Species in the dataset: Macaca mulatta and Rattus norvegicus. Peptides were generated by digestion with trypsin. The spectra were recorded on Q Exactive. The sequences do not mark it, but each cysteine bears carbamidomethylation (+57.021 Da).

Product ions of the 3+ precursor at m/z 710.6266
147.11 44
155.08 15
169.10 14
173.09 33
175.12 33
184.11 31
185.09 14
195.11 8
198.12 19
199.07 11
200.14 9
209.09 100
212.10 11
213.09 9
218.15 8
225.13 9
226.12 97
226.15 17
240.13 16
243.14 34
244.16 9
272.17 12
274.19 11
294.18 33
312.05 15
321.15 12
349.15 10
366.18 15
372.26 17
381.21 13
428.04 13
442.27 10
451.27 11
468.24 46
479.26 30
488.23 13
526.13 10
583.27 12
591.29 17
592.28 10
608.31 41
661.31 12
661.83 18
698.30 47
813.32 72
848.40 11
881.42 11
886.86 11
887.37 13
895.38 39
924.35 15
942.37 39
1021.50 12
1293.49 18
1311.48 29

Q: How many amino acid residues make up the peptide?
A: Residues: 19.

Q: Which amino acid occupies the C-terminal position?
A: Lysine (K).

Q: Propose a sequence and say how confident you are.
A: NKPGPNIES(ph)GNEDDDSSFK
Probability: 99%

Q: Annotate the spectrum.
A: 147.11 (y1); 294.18 (y2); 381.21 (y3); 468.24 (y4); 583.27 (y5); 698.30 (y6); 813.32 (y7); 942.37 (y8); 243.14 (b2); 924.35 (y8-H2O); 1311.48 (y12-H3PO4); 895.38 (y17-H3PO4++); 225.13 (b2-H2O); 226.12 (b2-NH3); 591.29 (b6-NH3); 155.08 (PG internal); 184.11 (PN-CO internal); 212.10 (PN internal); 226.15 (KP internal); 366.18 (PGPN internal); 479.26 (PGPNI internal); 608.31 (PGPNIE internal)